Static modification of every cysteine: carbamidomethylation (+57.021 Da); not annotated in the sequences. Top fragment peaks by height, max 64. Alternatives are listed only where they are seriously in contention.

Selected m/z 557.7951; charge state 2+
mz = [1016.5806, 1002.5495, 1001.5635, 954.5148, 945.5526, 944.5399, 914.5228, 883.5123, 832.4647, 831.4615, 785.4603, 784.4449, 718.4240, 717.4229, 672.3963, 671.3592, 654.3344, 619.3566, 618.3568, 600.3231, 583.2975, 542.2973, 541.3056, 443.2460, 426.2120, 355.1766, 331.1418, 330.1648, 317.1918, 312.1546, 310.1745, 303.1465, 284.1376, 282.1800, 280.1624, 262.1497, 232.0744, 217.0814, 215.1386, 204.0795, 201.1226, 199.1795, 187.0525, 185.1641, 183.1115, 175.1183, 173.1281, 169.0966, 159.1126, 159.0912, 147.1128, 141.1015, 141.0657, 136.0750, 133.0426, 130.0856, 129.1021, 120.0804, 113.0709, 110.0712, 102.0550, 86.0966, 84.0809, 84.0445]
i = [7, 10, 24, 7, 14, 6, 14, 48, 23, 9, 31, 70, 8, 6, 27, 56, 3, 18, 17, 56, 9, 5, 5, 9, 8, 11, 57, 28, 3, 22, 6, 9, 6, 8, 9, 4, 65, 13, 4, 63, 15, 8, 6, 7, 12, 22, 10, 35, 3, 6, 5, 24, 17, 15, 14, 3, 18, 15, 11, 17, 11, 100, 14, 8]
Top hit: CAVIAPWAAR - high
Modifications: only the fixed ones | Mass error: +0.3 ppm | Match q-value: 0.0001 | Measured neutral mass: 1113.576 Da
Peak annotations: 175.1183 [y1], 317.1918 [y3], 600.3231 [y5], 671.3592 [y6], 784.4449 [y7], 883.5123 [y8], 232.0744 [b2], 331.1418 [b3], 583.2975 [y5-NH3], 654.3344 [y6-NH3], 426.2120 [b4-H2O], 133.0426 [a1], 204.0795 [a2], 303.1465 [a3], 141.1015 [internal AP-CO], 169.0966 [internal AP], 282.1800 [internal IAP], 284.1376 [internal PW], 355.1766 [internal APW], 86.0966 [immonium L/I], 159.0912 [immonium W]

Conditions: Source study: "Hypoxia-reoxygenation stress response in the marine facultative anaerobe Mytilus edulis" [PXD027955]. The sample was taken from Mytilus edulis. Recorded for this sample: material: digestive gland mitochondria; extract: phosphoprotein enrichment; treatment: hypoxia-reoxygenation (10 min anoxia, 15 min reoxygenation). enzyme=trypsin. The instrument used was Q Exactive.